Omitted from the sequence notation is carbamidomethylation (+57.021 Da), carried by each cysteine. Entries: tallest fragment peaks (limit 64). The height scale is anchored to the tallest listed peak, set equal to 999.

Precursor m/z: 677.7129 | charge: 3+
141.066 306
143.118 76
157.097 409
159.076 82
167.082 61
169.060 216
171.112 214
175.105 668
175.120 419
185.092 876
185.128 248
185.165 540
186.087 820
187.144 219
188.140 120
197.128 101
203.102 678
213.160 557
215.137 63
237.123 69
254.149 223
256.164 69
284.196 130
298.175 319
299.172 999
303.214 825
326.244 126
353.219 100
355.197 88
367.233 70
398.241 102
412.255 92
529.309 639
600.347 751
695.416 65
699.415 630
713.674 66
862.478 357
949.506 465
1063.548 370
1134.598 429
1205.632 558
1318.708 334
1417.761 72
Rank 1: TTLGQLVLAANSYVAPEKR
Confidence in the match: firm
Not ruled out: nothing close
Modified residues: none
Elemental formula: C90H151N25O28
Precursor mass error: +0.4 ppm
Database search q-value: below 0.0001
Measured neutral mass: 2030.117 Da
Peak labels:
141.066 306 unassigned
143.118 76 int(LG-CO)
157.097 409 unassigned
159.076 82 unassigned
167.082 61 unassigned
169.060 216 unassigned
171.112 214 int(LG)
175.105 668 a_2
175.120 419 y_1
185.092 876 b_2-H2O
185.128 248 int(LA)
185.165 540 int(LV-CO)
186.087 820 int(GQ)
187.144 219 int(TL-CO)
188.140 120 unassigned
197.128 101 int(TL-H2O)
203.102 678 b_2
213.160 557 int(LV)
215.137 63 int(TL)
237.123 69 unassigned
254.149 223 unassigned
256.164 69 int(LAA)
284.196 130 int(VLA)
298.175 319 b_3-H2O
299.172 999 int(LGQ)
303.214 825 y_2
326.244 126 int(LVL)
353.219 100 unassigned
355.197 88 b_4-H2O
367.233 70 unassigned
398.241 102 int(GQLV)
412.255 92 int(LGQL)
529.309 639 y_4
600.347 751 y_5
695.416 65 b_7-H2O
699.415 630 y_6
713.674 66 unassigned
862.478 357 y_7
949.506 465 y_8
1063.548 370 y_9
1134.598 429 y_10
1205.632 558 y_11
1318.708 334 y_12
1417.761 72 y_13

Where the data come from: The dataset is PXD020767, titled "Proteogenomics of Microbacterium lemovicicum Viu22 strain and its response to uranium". The origin of the sample is Microbacterium sp. LEw-1055. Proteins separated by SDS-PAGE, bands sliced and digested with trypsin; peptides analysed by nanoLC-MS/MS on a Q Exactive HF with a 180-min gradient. Conditions of this sample: strain: Viu22. enzyme=trypsin. The measurements were made on Q Exactive HF.